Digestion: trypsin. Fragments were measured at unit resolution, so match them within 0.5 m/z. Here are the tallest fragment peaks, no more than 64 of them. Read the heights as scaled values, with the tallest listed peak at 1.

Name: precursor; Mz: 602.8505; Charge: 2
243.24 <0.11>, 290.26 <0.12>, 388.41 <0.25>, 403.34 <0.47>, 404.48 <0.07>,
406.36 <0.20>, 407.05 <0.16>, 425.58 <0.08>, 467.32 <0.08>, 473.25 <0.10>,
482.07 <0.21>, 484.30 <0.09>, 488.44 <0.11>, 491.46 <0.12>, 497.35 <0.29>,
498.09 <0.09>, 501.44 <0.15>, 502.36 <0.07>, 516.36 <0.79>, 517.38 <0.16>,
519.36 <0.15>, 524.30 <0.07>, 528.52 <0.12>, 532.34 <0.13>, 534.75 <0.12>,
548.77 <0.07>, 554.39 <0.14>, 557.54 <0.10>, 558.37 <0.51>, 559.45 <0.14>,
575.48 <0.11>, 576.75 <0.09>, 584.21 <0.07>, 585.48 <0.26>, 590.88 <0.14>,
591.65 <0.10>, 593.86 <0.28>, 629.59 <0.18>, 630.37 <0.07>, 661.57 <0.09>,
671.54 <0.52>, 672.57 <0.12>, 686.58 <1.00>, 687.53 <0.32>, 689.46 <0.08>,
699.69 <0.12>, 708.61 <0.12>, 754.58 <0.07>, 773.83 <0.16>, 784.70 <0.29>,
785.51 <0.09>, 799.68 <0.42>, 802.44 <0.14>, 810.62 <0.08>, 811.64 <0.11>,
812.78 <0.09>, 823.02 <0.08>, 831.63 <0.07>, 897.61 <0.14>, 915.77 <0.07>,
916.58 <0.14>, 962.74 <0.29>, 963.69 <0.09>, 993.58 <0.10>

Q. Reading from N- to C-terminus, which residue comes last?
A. Arginine, symbol R.

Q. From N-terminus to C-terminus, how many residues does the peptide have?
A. Residues: 10.

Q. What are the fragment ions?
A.
  290.26 y2
  403.34 y3
  516.36 y4
  629.59 y5
  686.58 y6
  799.68 y7
  962.74 y8
  482.07 y8^2
  243.24 b2
  406.36 b3
  519.36 b4
  689.46 b6
  915.77 b8
  388.41 b3-H2O
  501.44 b4-H2O
  558.37 b5-H2O
  671.54 b6-H2O
  784.70 b7-H2O
  897.61 b8-H2O
  491.46 a4
  661.57 a6
  593.86 precursor-H2O^2
  404.48 y3 13C
  517.38 y4 13C
  559.45 b5-H2O 13C
  672.57 b6-H2O 13C
  687.53 y6 13C
  785.51 b7-H2O 13C
  963.69 y8 13C

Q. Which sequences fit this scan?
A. ELYLGLLIDR (confidence 99%)

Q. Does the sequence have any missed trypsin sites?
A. Count: 0.

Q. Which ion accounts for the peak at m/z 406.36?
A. The peak at m/z 406.36 is b3: the first 3 residues (ELY), charge 1+.

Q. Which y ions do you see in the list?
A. y2, y3, y4, y5, y6, y7 and y8.